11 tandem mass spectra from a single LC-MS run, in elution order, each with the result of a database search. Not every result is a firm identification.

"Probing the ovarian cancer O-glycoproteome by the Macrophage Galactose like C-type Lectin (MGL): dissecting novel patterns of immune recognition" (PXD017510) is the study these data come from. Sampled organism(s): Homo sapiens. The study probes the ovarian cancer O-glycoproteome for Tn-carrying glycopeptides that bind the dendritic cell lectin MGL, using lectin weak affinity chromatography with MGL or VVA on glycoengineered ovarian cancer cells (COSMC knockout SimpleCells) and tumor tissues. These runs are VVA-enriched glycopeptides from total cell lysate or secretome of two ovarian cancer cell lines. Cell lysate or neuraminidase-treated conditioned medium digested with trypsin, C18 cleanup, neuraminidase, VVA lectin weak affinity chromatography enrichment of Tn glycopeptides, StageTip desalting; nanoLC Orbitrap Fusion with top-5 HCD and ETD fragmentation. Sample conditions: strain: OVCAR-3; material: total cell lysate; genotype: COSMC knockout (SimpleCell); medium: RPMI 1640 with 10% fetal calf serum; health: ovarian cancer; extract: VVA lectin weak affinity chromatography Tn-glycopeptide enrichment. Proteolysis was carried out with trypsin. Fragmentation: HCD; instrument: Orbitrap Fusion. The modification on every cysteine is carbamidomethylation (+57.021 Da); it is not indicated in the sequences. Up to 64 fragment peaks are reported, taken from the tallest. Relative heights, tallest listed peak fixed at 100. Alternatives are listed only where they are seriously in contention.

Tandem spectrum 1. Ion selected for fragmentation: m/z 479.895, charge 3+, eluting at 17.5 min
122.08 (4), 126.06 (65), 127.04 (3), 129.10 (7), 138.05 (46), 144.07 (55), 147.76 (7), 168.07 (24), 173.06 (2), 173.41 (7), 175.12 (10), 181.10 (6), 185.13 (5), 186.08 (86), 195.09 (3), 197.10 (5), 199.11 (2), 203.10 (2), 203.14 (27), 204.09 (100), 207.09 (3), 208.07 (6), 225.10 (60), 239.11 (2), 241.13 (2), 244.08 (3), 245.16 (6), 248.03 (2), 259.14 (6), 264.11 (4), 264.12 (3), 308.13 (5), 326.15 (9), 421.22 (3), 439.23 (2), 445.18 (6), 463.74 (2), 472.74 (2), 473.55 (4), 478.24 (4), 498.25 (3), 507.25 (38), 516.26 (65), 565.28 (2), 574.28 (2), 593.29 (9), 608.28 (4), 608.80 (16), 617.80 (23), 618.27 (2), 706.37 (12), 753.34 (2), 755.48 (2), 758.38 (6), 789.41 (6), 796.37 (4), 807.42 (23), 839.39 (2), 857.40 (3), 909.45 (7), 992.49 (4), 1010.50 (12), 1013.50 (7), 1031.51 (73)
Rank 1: SHTLTTTDR with O-linked sugar of composition HexNAc2 (+406.159 Da); the site is not settled (0.90)
Identified fragments: y1+ 175.12, y5+ 593.29, y6+ 706.37, y7+ 807.42, y8++ 472.74, b2+ 225.10, b3+ 326.15, b4+ 439.23, b8+ 857.40, y7-H2O+ 789.41, y8-H2O++ 463.74, b2-H2O+ 207.09, b3-H2O+ 308.13, b4-H2O+ 421.22, b8-H2O+ 839.39, a2+ 197.10, HexNAc fragment 138.05, HexNAc fragment 144.07, HexNAc-2H2O 168.07, HexNAc-H2O 186.08, HexNAc 204.09, Y0++ 516.26, Y1++ 617.80, Y0+ 1031.51, TT internal 203.10, HT internal 239.11

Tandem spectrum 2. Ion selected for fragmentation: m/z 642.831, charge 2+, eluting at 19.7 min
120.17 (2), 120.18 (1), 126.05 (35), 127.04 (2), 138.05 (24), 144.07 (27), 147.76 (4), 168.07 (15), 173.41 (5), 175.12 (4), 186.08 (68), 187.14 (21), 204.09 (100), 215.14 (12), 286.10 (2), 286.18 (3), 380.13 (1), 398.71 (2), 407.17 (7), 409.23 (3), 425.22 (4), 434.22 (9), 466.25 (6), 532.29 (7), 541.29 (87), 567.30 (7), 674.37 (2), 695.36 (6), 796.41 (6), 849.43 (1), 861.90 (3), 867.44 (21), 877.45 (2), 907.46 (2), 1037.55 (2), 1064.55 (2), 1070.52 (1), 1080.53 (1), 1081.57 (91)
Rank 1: TIATQTGPHR with O-linked sugar of composition HexNAc1 (+203.079 Da); the site is not settled (0.90)
Identified fragments: y1+ 175.12, y3+ 409.23, y4+ 466.25, y5+ 567.30, y6+ 695.36, y7+ 796.41, y7++ 398.71, y8+ 867.44, y8++ 434.22, b2+ 215.14, b3+ 286.18, b9+ 907.46, y8-H2O+ 849.43, y8-H2O++ 425.22, a2+ 187.14, HexNAc fragment 138.05, HexNAc fragment 144.07, HexNAc-2H2O 168.07, HexNAc-H2O 186.08, HexNAc 204.09, Y0++ 541.29, Y0+ 1081.57

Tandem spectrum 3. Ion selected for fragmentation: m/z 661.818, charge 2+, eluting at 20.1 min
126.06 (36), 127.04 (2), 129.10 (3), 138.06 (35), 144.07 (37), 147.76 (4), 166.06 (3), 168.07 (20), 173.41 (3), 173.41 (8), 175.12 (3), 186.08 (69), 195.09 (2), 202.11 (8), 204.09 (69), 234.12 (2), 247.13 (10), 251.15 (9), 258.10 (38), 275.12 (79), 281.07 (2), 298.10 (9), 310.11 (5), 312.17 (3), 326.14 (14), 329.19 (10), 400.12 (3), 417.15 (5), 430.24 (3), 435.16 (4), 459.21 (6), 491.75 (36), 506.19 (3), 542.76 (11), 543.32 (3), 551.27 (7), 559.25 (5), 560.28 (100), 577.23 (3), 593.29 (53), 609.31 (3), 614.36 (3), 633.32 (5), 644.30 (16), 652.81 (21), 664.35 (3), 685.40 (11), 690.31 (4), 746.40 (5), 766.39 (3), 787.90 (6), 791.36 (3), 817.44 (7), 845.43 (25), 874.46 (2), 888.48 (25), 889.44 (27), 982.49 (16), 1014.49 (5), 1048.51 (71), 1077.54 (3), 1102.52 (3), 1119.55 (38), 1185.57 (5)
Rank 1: HHCAAIT[Glycan:O-HexNAc1]PGR (0.90)
Molecular formula: C54H87N19O18S
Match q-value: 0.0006
Species: Homo sapiens
Identified fragments: y1+ 175.12, y3+ 329.19, y4+ 430.24, y5+ 543.32, y6+ 614.36, y7+ 685.40, y8+ 845.43, y9+ 982.49, y9++ 491.75, b2+ 275.12, b3+ 435.16, b4+ 506.19, b5+ 577.23, b6+ 690.31, b7+ 791.36, y3-NH3+ 312.17, b3-H2O+ 417.15, a2+ 247.13, HexNAc fragment 138.06, HexNAc fragment 144.07, HexNAc-2H2O 168.07, HexNAc-H2O 186.08, HexNAc 204.09, Y0++ 560.28, Y0+ 1119.55, HC internal 298.10

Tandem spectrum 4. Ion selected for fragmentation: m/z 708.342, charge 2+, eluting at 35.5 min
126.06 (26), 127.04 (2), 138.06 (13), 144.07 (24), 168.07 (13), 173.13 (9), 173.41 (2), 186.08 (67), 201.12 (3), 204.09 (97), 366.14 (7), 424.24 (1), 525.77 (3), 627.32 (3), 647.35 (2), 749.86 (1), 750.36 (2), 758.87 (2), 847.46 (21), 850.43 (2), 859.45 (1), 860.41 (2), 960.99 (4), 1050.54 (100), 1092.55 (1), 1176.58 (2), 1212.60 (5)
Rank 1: no peptide assigned

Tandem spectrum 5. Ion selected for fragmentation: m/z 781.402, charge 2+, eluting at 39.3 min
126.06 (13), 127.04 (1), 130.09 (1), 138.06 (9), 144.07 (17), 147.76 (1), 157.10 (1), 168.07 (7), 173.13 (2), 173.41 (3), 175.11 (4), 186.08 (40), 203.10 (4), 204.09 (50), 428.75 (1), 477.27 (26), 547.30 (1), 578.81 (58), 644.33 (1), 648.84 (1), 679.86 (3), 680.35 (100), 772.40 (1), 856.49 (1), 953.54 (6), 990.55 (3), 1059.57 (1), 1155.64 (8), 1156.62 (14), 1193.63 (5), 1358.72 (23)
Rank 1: unidentified

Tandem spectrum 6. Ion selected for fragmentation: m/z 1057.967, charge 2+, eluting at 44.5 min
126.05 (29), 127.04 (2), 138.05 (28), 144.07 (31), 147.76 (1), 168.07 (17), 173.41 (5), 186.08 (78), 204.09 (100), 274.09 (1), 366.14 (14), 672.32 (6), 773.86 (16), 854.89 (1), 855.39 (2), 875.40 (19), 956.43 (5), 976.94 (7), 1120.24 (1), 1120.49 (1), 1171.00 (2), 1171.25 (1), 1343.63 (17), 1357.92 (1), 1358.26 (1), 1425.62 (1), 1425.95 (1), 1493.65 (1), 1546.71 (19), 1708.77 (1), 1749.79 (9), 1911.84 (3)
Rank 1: not identified

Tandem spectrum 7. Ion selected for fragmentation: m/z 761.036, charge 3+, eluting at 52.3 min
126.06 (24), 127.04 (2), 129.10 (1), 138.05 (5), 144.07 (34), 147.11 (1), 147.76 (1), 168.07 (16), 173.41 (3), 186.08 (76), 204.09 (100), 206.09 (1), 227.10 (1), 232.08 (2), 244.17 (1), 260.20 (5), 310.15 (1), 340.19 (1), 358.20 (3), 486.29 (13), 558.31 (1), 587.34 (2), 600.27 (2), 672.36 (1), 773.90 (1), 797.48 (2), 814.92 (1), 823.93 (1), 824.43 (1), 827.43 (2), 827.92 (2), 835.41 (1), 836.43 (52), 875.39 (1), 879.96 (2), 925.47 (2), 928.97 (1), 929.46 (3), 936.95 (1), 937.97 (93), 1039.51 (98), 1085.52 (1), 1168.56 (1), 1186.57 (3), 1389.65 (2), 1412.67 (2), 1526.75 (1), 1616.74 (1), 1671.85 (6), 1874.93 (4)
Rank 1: NVDRDSTSPLTPELK and O-linked sugar of composition HexNAc3 (+609.238 Da), position not fixed by the fragments (0.90)
Identified fragments: y1+ 147.11, y2+ 260.20, y4+ 486.29, y5+ 587.34, y7+ 797.48, y12++ 672.36, b5+ 600.27, b8+ 875.39, b10+ 1085.52, b11+ 1186.57, b13+ 1412.67, y1-H2O+ 129.10, b11-H2O+ 1168.56, HexNAc fragment 138.05, HexNAc fragment 144.07, HexNAc-2H2O 168.07, HexNAc-H2O 186.08, HexNAc 204.09, Y0++ 836.43, Y1++ 937.97, Y0+ 1671.85, Y1+ 1874.93, PE internal 227.10, PEL internal 340.19

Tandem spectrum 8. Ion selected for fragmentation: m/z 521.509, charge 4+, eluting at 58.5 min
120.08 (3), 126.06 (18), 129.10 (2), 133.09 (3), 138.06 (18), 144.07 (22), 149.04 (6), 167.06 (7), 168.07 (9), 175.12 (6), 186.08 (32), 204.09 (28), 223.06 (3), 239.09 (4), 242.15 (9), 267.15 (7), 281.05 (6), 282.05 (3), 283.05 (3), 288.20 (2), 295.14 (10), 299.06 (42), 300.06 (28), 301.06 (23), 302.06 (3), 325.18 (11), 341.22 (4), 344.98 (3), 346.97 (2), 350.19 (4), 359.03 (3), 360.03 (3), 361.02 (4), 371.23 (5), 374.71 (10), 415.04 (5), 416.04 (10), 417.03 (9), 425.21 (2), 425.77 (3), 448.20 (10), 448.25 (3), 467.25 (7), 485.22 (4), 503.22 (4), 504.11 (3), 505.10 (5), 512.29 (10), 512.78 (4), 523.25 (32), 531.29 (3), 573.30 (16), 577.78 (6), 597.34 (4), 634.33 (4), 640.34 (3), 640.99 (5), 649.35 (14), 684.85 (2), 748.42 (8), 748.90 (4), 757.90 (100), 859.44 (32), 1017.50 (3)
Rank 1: unknown

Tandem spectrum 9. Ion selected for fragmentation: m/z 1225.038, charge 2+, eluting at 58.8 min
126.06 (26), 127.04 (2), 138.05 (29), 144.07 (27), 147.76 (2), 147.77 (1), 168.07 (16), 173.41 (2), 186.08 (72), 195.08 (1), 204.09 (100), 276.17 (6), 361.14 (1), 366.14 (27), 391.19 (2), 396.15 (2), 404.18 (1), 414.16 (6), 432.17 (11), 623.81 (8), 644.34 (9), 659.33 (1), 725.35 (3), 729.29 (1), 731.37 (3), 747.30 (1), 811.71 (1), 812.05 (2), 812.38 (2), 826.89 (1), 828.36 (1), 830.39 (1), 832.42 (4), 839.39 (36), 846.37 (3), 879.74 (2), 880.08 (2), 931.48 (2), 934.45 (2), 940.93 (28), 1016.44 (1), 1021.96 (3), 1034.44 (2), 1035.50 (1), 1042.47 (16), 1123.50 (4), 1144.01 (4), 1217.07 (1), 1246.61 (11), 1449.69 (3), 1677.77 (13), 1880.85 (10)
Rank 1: GSDTAPSMVTSPGVDTR with O-linked sugar of composition HexNAc3Hex1 (+771.291 Da); the site is not settled (0.90)
Identified fragments: y2+ 276.17, y3+ 391.19, y6+ 644.34, y7+ 731.37, y8+ 832.42, y9+ 931.48, y12+ 1246.61, y12++ 623.81, y13++ 659.33, b4+ 361.14, b5+ 432.17, b8+ 747.30, b9+ 846.37, b11+ 1034.44, b5-H2O+ 414.16, b8-H2O+ 729.29, b9-H2O+ 828.36, b11-H2O+ 1016.44, a5+ 404.18, HexNAc fragment 138.05, HexNAc fragment 144.07, HexNAc-2H2O 168.07, HexNAc-H2O 186.08, HexNAc 204.09, HexHexNAc 366.14, Y0++ 839.39, Y1++ 940.93, Y0+ 1677.77, Y1+ 1880.85

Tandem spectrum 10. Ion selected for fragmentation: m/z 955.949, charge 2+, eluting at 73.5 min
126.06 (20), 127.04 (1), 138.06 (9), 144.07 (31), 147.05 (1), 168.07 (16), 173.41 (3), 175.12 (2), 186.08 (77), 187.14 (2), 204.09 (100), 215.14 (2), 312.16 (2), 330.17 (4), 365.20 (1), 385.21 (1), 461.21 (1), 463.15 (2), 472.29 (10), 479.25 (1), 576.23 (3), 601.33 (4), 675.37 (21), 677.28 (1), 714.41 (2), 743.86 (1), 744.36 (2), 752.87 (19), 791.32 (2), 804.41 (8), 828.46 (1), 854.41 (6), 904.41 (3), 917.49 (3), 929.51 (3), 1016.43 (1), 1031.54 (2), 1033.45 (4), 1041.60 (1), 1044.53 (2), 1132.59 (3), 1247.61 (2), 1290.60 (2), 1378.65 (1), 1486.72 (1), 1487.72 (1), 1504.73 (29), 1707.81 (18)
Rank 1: ITDMDTNLEPVTR, carrying O-linked sugar of composition HexNAc2 (+406.159 Da) at an undetermined site (0.90)
Identified fragments: y1+ 175.12, y4+ 472.29, y5+ 601.33, y6+ 714.41, y7+ 828.46, y8+ 929.51, y9+ 1044.53, y11+ 1290.60, b2+ 215.14, b3+ 330.17, b4+ 461.21, b5+ 576.23, b6+ 677.28, b7+ 791.32, b8+ 904.41, b9+ 1033.45, b3-H2O+ 312.16, b9-NH3+ 1016.43, a2+ 187.14, HexNAc fragment 138.06, HexNAc fragment 144.07, HexNAc-2H2O 168.07, HexNAc-H2O 186.08, HexNAc 204.09, Y0++ 752.87, Y1++ 854.41, Y0+ 1504.73, Y1+ 1707.81, TDMD internal 463.15

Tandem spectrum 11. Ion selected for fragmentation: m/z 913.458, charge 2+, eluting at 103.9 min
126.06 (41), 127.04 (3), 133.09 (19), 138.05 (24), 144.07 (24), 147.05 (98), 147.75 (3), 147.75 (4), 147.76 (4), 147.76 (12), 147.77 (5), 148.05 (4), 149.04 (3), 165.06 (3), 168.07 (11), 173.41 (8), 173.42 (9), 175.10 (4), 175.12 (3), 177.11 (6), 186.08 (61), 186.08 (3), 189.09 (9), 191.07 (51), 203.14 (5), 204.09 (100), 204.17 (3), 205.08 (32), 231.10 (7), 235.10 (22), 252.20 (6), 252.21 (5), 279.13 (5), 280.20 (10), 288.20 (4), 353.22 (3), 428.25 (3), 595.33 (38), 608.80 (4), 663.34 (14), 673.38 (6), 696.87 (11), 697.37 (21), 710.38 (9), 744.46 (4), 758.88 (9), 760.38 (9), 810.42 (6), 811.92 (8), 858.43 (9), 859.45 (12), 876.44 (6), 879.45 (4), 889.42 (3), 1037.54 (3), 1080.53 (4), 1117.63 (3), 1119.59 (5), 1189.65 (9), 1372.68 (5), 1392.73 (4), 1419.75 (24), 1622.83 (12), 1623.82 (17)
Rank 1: no peptide assigned